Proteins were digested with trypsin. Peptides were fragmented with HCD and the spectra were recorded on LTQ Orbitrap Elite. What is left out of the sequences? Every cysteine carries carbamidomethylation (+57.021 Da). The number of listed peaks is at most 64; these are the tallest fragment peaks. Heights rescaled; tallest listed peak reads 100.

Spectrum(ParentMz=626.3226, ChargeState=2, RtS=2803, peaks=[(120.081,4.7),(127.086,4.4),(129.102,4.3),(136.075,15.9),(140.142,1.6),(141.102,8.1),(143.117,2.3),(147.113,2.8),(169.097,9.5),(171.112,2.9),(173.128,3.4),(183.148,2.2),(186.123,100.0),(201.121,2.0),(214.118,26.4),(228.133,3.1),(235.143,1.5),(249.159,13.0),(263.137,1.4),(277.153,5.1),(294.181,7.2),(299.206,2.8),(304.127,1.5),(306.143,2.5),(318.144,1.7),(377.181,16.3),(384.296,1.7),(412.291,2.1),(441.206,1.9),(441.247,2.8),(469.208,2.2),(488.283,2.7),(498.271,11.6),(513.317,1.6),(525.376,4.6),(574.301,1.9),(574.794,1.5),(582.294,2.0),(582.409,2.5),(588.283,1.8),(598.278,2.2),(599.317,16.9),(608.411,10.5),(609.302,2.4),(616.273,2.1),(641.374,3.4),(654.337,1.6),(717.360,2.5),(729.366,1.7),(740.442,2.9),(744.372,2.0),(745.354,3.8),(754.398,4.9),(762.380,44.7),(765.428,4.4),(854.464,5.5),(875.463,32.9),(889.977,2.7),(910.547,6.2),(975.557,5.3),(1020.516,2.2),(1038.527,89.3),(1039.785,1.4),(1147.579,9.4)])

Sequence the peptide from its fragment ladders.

The precursor is at m/z 626.3226, its charge is 2+, and its neutral mass is 1250.631 Da.

The y ladder begins at 19.018 (water plus a proton) and is read from the C-terminus:
y1 147.113: +128.095 = K
y2 294.181: +147.068 = F
y3 441.247: +147.066 = F
y4 498.271: +57.024 = G
y5 599.317: +101.046 = T
y6 762.380: +163.063 = Y
y7 875.463: +113.083 = L/I
y8 1038.527: +163.064 = Y
From the last y ion up to MH+: 213.11 = possibly G + R, or N + V

b series (read from the N-terminus; start 1.007, a proton):
b2 214.118: +213.111 = possibly G + R, or N + V
b3 377.181: +163.063 = Y

The steps fix {213.111}YLYTGFFK, where a mass stands for residues that they leave open. I and L are not distinguished.

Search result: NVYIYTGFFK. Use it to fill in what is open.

- NV: calculated 213.111, observed 213.111
Peptide mass: 1250.634 Da (calculated).

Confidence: almost certain, 99%
Peak identities: {"120.081": "Imm-F", "129.102": "y1-H2O", "136.075": "Imm-Y", "147.113": "y1", "186.123": "a2", "214.118": "b2", "235.143": "internal VY-CO", "263.137": "internal VY", "277.153": "y2-NH3", "294.181": "y2", "306.143": "internal TGF", "377.181": "b3", "441.247": "y3", "469.208": "internal YTGF", "498.271": "y4", "582.294": "y5-NH3", "599.317": "y5", "744.372": "y6-H2O", "745.354": "y6-NH3", "762.380": "y6", "875.463": "y7", "1020.516": "y8-H2O", "1038.527": "y8"}